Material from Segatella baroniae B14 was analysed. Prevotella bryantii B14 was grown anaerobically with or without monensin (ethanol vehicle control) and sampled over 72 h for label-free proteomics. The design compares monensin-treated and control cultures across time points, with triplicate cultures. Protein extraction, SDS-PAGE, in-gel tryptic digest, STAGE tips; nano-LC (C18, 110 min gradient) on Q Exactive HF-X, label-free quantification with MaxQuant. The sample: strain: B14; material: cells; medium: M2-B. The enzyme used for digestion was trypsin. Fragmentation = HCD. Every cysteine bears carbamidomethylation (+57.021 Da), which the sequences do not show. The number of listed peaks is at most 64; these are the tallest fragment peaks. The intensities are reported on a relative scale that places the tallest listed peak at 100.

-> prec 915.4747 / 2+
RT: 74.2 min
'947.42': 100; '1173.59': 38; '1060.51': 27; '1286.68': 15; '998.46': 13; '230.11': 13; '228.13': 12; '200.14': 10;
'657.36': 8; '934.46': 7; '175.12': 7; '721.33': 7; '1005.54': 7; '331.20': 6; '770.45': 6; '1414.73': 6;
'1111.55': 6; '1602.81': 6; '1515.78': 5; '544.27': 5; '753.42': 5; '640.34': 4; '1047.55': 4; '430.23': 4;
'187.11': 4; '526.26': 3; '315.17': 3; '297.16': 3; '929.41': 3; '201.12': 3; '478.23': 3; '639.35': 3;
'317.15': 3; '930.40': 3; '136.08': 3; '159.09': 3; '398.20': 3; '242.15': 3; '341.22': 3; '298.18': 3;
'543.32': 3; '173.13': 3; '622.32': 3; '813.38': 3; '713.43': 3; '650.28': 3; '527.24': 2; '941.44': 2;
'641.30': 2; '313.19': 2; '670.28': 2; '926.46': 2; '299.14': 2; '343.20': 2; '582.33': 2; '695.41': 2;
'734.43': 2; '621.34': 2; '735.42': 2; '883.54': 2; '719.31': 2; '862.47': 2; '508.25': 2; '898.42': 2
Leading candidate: NLSTQILIPEASSWDR (firm, 99%)
PTMs: none | Elemental formula: C80H128N22O27 | Calculated mass: 1828.9319 Da | Error: +1.6 ppm | Backbone bonds with an ion: 9 of 15 | Source protein: Putative xylanase (PBR_0285, D8DV06) | Protein positions: 239-254 | Organism: Segatella baroniae | Order not shown by the fragments: N1-L2, P9-E10, A11-D15
Peak labels:
- 947.42: y8
- 1173.59: y10
- 1060.51: y9
- 1286.68: y11
- 230.11: int(TQ)
- 228.13: b2
- 200.14: a2
- 657.36: b6
- 175.12: y1
- 721.33: y6
- 770.45: b7
- 1414.73: y12
- 1602.81: y14
- 1515.78: y13
- 544.27: b5
- 753.42: b7-NH3
- 640.34: b6-NH3
- 430.23: int(LSTQ)
- 526.26: b5-H2O
- 315.17: b3
- 297.16: b3-H2O
- 929.41: y8-H2O
- 201.12: int(LS)
- 639.35: b6-H2O
- 317.15: int(STQ)
- 930.40: y8-NH3
- 159.09: immonium W
- 242.15: int(QI)
- 173.13: int(LS-CO)
- 527.24: b5-NH3
- 299.14: int(STQ-H2O)
- 343.20: int(TQI)